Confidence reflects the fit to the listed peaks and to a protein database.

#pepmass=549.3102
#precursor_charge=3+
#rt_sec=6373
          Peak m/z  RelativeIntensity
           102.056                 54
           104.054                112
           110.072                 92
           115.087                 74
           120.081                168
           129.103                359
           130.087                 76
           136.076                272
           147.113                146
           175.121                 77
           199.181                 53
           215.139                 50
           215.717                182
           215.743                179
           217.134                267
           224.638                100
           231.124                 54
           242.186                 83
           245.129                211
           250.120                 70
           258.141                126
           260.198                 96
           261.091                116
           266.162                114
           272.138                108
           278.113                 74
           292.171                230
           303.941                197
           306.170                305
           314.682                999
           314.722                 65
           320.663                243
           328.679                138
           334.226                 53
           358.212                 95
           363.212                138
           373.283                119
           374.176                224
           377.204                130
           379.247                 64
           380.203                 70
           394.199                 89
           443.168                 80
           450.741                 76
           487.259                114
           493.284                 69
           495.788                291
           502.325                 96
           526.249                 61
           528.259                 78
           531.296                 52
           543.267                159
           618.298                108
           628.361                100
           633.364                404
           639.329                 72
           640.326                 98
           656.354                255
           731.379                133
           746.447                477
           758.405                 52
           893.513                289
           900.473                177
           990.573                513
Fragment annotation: y1 +K (147.113); y2 +L (260.198); y3 +L (373.283); y4 +E (502.325); y5 +M (633.364); y6 +I (746.447); y7 +F (893.513); y8 +P (990.573); y8^2 (495.788); b2 +KH (266.162); b3 +N (380.203); b4 +Y (543.267); b4^2 (272.138); b5 +L (656.354); b5^2 (328.679); b6^2 +P (377.204); b7 +F (900.473); b7^2 (450.741); y1-H2O (129.103); y1-NH3 (130.087); y2-H2O (242.186); b4-NH3 (526.249); b5-NH3 (639.329); a5 (628.361); PF-CO internal (217.134); PF internal (245.129); NY-CO internal (250.120); ME internal (261.091); NY internal (278.113); LPF internal (358.212); IME internal (374.176); IMEL internal (487.259); HNYL internal (528.259); PFIME internal (618.298); PFIMEL internal (731.379); imm E (102.056); imm M (104.054); imm H (110.072); imm F (120.081); imm Y (136.076)
Interpretation: KHNYLPFIMELLK
Estimated probability: 99%
Monoisotopic mass: 1644.9062 Da
Bond coverage: 11 of 12
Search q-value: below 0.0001
Protein: Ubiquitin carboxyl-terminal hydrolase isozyme L5 (Uchl5, Q9WUP7)
Residues: 289-301
Taxon: Mus musculus
Measured neutral mass: 1644.909 Da

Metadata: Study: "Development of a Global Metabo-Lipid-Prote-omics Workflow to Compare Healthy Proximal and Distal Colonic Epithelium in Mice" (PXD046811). This sample is of Mus musculus origin. Experimental condition: genotype: wild type; health: healthy. Protein digestion was performed with trypsin. Mass spectrometer: Q Exactive HF-X. Fragmentation method: HCD.